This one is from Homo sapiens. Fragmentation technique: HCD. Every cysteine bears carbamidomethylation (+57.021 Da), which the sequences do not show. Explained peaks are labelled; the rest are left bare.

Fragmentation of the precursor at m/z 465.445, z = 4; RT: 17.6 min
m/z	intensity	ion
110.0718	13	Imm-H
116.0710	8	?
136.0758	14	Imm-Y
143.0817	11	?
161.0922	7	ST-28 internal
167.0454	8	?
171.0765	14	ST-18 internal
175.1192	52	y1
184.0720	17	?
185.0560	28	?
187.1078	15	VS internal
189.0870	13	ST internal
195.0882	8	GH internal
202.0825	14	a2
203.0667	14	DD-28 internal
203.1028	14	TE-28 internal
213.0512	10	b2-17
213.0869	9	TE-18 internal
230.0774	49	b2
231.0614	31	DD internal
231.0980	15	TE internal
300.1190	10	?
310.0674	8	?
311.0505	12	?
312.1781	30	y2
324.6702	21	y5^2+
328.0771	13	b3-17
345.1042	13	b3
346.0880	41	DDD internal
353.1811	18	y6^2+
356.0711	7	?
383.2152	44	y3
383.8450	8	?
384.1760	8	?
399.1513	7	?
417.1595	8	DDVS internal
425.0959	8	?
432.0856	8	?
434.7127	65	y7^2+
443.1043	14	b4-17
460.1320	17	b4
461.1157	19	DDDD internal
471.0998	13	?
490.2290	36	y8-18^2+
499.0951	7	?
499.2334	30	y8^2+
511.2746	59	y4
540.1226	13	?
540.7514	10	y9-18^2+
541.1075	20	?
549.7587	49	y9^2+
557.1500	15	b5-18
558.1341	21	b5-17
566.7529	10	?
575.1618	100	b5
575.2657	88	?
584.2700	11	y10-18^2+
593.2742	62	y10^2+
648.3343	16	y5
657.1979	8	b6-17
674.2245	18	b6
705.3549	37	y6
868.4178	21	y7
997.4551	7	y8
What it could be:
#1 NDDDDVSTEYGHQAHR (prob. 99%)
Modified residues: none
Elemental formula: C74H107N25O32
Calculated monoisotopic mass: 1857.7514 Da
Explained intensity: 79%
Bonds covered: 14 of 15
Neutral mass: 1857.751 Da
Order not fixed by the main ion series: N1-D2